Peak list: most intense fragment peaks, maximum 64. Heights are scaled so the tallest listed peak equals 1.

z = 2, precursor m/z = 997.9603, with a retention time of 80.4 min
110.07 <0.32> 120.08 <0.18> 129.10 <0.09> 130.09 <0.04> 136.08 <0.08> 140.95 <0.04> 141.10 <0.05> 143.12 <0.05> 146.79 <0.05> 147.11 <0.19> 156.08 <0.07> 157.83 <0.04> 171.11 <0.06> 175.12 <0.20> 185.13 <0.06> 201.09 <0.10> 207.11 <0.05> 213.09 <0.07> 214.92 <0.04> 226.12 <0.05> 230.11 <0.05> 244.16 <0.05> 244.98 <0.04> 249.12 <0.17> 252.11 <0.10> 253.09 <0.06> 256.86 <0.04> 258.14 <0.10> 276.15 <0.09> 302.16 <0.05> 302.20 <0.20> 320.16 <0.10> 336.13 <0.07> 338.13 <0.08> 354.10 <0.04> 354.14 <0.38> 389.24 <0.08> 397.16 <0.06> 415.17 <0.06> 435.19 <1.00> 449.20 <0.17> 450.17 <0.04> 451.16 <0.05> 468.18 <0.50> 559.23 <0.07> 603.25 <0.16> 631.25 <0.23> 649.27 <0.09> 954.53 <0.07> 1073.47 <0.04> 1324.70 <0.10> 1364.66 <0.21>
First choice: TDHNYPTGFMDVVELEK
How sure: fairly high, 90%
Molecular formula: C88H131N21O30S
Monoisotopic mass: 1993.9091 Da
Explained intensity: 49%
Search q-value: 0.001
Source protein: 40S ribosomal protein S4 (PHATRDRAFT_17324, B7FNY3)
Measured neutral mass: 1993.906 Da
Order not fixed by the main ion series: T1-H3, P6-E14
Peaks accounted for:
110.07 <0.32>[imm. H] 120.08 <0.18>[imm. F] 129.10 <0.09>[y1-H2O] 130.09 <0.04>[y1-NH3] 136.08 <0.08>[imm. Y] 140.95 <0.04>[?] 141.10 <0.05>[?] 143.12 <0.05>[?] 146.79 <0.05>[?] 147.11 <0.19>[y1] 156.08 <0.07>[?] 157.83 <0.04>[?] 171.11 <0.06>[?] 175.12 <0.20>[?] 185.13 <0.06>[?] 201.09 <0.10>[?] 207.11 <0.05>[?] 213.09 <0.07>[?] 214.92 <0.04>[?] 226.12 <0.05>[?] 230.11 <0.05>[?] 244.16 <0.05>[?] 244.98 <0.04>[?] 249.12 <0.17>[?] 252.11 <0.10>[int(HN)] 253.09 <0.06>[int(DH)] 256.86 <0.04>[?] 258.14 <0.10>[y2-H2O] 276.15 <0.09>[y2] 302.16 <0.05>[?] 302.20 <0.20>[?] 320.16 <0.10>[?] 336.13 <0.07>[b3-H2O] 338.13 <0.08>[?] 354.10 <0.04>[?] 354.14 <0.38>[b3] 389.24 <0.08>[y3] 397.16 <0.06>[?] 415.17 <0.06>[int(HNY)] 435.19 <1.00>[?] 449.20 <0.17>[?] 450.17 <0.04>[b4-H2O] 451.16 <0.05>[int(GFMD)] 468.18 <0.50>[b4] 559.23 <0.07>[?] 603.25 <0.16>[a5] 631.25 <0.23>[b5] 649.27 <0.09>[int(PTGFMD)] 954.53 <0.07>[?] 1073.47 <0.04>[?] 1324.70 <0.10>[?] 1364.66 <0.21>[y12]

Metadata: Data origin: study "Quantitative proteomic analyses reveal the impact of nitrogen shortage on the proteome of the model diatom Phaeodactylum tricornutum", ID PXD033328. The sample was taken from Phaeodactylum tricornutum. Sample details: strain: Pt1 CCMP2561; material: cells; time: 7 days. Proteins were cut into peptides with trypsin. Data were collected with HCD fragmentation on Q Exactive HF.